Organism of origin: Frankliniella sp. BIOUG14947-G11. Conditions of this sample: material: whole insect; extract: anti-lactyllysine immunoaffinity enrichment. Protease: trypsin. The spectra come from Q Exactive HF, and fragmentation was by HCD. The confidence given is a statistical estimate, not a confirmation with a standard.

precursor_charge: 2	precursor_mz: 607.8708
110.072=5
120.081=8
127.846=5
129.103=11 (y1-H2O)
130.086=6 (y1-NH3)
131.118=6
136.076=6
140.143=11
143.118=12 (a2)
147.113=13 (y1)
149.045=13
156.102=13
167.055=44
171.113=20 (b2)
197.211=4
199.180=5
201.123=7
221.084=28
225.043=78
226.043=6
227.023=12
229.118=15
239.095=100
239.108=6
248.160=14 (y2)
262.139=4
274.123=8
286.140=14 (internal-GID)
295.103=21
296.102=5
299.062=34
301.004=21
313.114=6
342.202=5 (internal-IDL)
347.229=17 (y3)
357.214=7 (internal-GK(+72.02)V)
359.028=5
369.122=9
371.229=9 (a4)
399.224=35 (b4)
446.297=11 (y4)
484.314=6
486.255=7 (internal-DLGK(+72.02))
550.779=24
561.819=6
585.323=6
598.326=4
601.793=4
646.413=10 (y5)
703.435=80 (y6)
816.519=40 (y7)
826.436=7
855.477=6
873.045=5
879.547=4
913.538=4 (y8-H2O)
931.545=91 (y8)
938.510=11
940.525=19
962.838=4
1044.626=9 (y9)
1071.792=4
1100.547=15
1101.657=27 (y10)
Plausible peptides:
* LGIDLGK(+72.02)VVTK: high, 90%
Theoretical neutral mass: 1213.7282 Da
Error: -0.9 ppm
Matched intensity: 42%
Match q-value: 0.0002
Precursor neutral mass: 1213.727 Da
Residues whose order the peaks leave open: none